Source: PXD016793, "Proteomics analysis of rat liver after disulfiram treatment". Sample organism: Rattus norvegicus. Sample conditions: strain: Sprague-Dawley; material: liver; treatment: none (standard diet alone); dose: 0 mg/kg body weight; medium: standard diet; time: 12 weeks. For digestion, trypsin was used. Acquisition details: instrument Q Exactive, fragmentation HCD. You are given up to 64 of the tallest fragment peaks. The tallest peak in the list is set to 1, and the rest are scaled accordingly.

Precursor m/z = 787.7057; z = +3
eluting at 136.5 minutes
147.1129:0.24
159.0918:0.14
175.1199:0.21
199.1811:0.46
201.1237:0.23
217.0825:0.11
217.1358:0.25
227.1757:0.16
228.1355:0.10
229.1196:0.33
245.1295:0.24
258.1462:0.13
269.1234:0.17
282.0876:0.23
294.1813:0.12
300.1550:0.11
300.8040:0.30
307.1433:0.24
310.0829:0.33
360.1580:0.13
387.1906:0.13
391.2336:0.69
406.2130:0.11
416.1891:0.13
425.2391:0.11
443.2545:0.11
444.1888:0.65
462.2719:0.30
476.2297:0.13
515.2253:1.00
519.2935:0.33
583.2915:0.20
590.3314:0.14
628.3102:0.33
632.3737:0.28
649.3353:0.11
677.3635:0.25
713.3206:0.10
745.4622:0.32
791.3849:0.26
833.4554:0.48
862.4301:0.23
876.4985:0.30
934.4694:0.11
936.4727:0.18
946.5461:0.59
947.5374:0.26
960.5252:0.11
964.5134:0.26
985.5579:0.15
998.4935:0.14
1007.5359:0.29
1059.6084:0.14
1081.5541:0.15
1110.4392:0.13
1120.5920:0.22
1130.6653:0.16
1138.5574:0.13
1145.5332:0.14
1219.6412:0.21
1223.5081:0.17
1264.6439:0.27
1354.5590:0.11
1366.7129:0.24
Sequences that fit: {"IDMYADGTQDLMMMIIGAPFK": "99%"}
PTMs: none
Chemical formula: C104H165N23O31S4
Calculated mass: 2360.0925 Da
Precursor error: +1.2 ppm
Intensity explained: 28%
Precursor neutral mass: 2360.095 Da
Order not shown by the fragments: I1-D2, Y4-Q9
Peak identities: 147.1129 (y1), 294.1813 (y2), 391.2336 (y3), 462.2719 (y4), 519.2935 (y5), 632.3737 (y6), 745.4622 (y7), 876.4985 (y8), 1007.5359 (y9), 1366.7129 (y12), 229.1196 (b2), 360.1580 (b3), 1110.4392 (b10), 1223.5081 (b11), 1354.5590 (b12), 201.1237 (a2)